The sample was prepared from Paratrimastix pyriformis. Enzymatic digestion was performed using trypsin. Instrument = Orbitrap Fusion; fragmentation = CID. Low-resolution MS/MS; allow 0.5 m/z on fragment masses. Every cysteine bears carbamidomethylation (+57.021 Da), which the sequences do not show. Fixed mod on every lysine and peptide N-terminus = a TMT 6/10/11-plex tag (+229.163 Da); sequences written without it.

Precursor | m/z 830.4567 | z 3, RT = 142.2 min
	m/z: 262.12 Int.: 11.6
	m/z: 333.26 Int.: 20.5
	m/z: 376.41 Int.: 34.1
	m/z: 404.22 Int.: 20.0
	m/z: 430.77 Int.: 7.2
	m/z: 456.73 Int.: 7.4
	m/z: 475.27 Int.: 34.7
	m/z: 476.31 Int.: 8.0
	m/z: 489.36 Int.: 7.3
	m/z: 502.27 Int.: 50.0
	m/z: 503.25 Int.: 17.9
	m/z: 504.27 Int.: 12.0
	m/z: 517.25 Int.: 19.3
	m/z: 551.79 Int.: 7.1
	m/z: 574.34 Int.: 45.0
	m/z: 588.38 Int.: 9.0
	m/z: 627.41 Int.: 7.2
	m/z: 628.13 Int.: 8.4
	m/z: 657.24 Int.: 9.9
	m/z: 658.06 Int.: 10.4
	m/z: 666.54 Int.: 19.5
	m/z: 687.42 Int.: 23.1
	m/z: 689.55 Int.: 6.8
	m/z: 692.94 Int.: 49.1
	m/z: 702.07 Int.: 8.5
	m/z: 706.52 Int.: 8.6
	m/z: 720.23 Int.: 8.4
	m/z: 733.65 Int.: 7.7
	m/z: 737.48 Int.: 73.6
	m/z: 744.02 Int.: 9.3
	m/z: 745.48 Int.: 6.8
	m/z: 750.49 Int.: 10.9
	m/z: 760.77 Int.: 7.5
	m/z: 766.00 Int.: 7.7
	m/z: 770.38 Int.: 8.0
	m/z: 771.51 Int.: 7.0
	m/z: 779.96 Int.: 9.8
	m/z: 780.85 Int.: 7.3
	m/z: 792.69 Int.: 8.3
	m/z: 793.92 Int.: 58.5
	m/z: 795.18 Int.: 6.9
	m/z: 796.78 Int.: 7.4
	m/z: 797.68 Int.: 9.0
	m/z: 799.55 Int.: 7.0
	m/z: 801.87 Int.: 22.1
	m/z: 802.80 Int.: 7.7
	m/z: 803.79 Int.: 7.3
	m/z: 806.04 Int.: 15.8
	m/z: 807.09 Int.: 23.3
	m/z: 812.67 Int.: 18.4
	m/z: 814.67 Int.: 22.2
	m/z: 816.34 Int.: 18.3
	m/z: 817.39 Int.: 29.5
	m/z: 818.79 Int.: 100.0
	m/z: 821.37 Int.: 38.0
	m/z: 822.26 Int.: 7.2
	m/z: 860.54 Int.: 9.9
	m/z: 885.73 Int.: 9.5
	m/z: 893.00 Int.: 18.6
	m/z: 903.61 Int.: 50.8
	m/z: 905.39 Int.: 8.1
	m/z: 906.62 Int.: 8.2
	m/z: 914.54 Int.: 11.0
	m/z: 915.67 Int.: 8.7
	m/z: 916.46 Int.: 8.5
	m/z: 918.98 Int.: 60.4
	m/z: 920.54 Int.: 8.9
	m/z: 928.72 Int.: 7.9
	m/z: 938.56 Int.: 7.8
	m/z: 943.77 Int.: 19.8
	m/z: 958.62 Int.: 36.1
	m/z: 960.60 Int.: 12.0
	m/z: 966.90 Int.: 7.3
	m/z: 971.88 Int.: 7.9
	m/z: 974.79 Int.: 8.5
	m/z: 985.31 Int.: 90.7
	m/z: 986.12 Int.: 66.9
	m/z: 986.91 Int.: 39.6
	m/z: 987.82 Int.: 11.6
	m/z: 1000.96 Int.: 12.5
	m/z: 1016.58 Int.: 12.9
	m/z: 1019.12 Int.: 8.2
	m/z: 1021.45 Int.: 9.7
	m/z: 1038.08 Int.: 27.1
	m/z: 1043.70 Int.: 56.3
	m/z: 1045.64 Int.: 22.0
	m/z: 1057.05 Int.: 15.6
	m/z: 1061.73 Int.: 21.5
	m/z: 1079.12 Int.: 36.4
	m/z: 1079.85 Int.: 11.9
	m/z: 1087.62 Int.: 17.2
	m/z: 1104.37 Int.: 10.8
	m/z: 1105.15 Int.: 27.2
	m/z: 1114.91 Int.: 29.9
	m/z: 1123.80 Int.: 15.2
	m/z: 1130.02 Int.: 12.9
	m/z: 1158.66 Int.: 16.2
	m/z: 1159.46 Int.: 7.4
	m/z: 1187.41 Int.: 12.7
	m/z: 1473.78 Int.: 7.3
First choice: APSAAYLAAGQTAALSQ[Deamidated]LGLAASR
Reliability: high, 98%
Also possible: -
Molecular formula: C106[13C]4H182N29[15N]O35
Calculated monoisotopic mass: 2488.3488 Da
Bond coverage: 13 of 23
From protein: S1/P1 Nuclease (PAPYR_6817, A0ABQ8UEG6)
Location: 264-287
Taxon: Paratrimastix pyriformis
Fragment assignments: 262.12 -> y2+, 333.26 -> y3+, 404.22 -> y4+, 517.25 -> y5+, 574.34 -> y6+, 627.41 -> b5+, 666.54 -> b12++, 687.42 -> y7+, 692.94 -> b13-H2O++, 702.07 -> b13++, 737.48 -> b14++, 793.92 -> y17++ or b15++, 799.55 -> y8-NH3+, 816.34 -> y8+, 893.00 -> b17-H2O++, 903.61 -> y9+ or b7+, 958.62 -> b18++, 974.79 -> b8+, 1016.58 -> y10+, 1043.70 -> b20++, 1045.64 -> b9+, 1079.12 -> b21++, 1087.62 -> y11+, 1114.91 -> b22++, 1158.66 -> y12+, 1473.78 -> b14+